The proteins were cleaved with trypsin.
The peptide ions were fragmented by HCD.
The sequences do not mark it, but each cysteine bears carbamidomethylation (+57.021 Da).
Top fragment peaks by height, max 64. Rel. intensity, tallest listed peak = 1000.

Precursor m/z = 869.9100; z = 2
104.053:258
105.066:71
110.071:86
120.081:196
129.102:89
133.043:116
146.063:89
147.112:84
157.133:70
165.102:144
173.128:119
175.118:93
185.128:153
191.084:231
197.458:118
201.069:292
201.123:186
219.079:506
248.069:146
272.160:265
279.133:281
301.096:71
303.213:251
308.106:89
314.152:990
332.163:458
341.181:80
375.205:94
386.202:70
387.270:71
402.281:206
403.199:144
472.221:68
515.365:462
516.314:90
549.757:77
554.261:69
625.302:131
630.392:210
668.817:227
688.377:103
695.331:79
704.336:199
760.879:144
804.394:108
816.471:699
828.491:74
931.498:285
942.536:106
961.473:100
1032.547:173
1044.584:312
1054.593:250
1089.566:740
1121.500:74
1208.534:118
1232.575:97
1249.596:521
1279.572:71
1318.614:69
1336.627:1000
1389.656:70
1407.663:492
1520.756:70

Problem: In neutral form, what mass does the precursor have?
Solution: That works out to 1737.805 Da: (m/z − 1.00728) × 2.

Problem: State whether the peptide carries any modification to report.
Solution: No, none.

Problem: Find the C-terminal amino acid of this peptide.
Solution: Lysine, K.

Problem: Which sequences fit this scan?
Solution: MSLASCGTDWDIVRK [99%]

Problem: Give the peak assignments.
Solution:
m/z 104.053: immonium M
m/z 129.102: y1-H2O
m/z 133.043: immonium C(cam)
m/z 147.112: y1
m/z 157.133: internal LA-CO
m/z 173.128: internal SL-CO
m/z 185.128: internal LA
m/z 191.084: a2
m/z 201.069: b2-H2O
m/z 201.123: internal SL
m/z 219.079: b2
m/z 248.069: internal SC
m/z 272.160: internal SLA
m/z 303.213: y2
m/z 314.152: b3-H2O
m/z 332.163: b3
m/z 375.205: a4
m/z 402.281: y3
m/z 403.199: b4
m/z 472.221: b5-H2O
m/z 515.365: y4
m/z 625.302: y10^2+
m/z 630.392: y5
m/z 668.817: y11^2+
m/z 695.331: y12-H2O^2+
m/z 704.336: y12^2+
m/z 760.879: y13^2+
m/z 804.394: y14^2+
m/z 816.471: y6
m/z 931.498: y7
m/z 1032.547: y8
m/z 1089.566: y9
m/z 1232.575: y10-NH3
m/z 1249.596: y10
m/z 1318.614: y11-H2O
m/z 1336.627: y11
m/z 1389.656: y12-H2O
m/z 1407.663: y12
m/z 1520.756: y13